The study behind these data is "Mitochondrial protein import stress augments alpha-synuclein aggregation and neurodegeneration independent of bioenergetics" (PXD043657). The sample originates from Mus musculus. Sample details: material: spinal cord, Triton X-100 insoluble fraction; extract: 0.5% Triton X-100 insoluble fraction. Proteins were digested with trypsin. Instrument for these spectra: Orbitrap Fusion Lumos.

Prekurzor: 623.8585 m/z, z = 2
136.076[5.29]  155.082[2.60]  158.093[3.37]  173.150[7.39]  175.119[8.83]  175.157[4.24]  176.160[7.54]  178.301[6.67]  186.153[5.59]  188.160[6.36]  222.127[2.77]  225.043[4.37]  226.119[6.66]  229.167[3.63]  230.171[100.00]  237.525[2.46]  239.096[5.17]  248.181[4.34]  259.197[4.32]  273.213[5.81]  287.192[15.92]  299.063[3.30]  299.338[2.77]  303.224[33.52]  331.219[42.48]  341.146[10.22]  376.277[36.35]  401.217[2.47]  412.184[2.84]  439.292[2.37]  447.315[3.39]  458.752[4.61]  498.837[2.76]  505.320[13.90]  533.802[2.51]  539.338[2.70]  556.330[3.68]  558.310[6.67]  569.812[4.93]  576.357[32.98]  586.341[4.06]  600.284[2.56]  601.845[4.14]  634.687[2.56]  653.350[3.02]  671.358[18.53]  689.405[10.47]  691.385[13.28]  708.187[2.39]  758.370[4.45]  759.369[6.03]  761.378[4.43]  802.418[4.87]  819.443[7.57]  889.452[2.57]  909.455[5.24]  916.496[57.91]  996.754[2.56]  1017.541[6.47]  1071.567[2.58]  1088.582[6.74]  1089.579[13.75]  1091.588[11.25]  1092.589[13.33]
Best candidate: [TMT6plex]-TPQDAEK[TMT6plex]
Certainty: 0.99
PTMs: a TMT 6/10/11-plex tag on the N-terminus and a TMT 6/10/11-plex tag on K7; Chemical formula: C48[13C]8H93N11[15N]2O18; Theoretical neutral mass: 1245.6971 Da; Explained intensity: 62%; Protein's organism: Mus musculus; Measured neutral mass: 1245.702 Da; Residues the ladder does not order: none
Labelled peaks:
mz,ion
230.171,intact tag
916.496,y6
331.219,b1
376.277,y1
303.224,a1
576.357,y3
671.358,b4
505.320,y2
691.385,y4
341.146,internal-PQD
819.443,y5
226.119,internal-PQ
802.418,y5-NH3
458.752,y6^2
556.330,b3
653.350,b4-H2O
412.184,internal-PQDA
401.217,y5-H2O^2